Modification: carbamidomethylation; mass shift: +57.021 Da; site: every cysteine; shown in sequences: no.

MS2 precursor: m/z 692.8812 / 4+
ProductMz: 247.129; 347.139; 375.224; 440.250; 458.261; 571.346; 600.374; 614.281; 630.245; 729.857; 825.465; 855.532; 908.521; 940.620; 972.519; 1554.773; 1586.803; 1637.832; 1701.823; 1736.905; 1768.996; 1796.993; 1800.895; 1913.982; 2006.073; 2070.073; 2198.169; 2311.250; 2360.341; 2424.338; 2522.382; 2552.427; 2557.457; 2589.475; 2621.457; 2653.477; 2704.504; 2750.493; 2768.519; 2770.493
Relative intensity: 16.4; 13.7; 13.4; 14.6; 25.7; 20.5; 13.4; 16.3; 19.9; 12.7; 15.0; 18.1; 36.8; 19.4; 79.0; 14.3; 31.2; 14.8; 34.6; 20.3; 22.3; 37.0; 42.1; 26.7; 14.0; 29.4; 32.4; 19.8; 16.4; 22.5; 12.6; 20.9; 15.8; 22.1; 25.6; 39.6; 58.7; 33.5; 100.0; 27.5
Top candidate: DTKLIKGVIVDKDFSHPQM(+15.99)PKKVE (prob. 99%)
Theoretical neutral mass: 2767.4942 Da
Precursor error: +0.5 ppm
Intensity explained: 80%
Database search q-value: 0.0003
Species: Homo sapiens
Observed mass: 2767.496 Da
Assignments: 247.129 = y2, 375.224 = y3, 440.250 = b4-H2O, 458.261 = b4, 571.346 = b5, 600.374 = y5, 729.857 = y12(2+), 855.532 = b8, 908.521 = y8-CH4SO, 972.519 = y8, 1586.803 = y13, 1637.832 = y14-CH4SO, 1701.823 = y14, 1736.905 = y15-CH4SO, 1768.996 = a16, 1796.993 = b16, 1800.895 = y15, 1913.982 = y16, 2006.073 = y18-CH4SO, 2070.073 = y18, 2198.169 = y19, 2311.250 = y20, 2360.341 = y21-CH4SO, 2424.338 = y21, 2522.382 = b22, 2552.427 = y22, 2557.457 = b23-CH4SO, 2589.475 = y23-CH4SO, 2621.457 = b23, 2653.477 = y23, 2768.519 = p

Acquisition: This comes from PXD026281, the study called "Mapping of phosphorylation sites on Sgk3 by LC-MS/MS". Taxon: Homo sapiens. Experimental condition: strain: HEK 293T cells (expression host); material: purified recombinant Sgk3 protein; extract: GluC digest. Protein cleavage by Glu-C. The instrument in this experiment was Q Exactive. Fragments with a clear isotope pattern were recalculated as singly charged ions.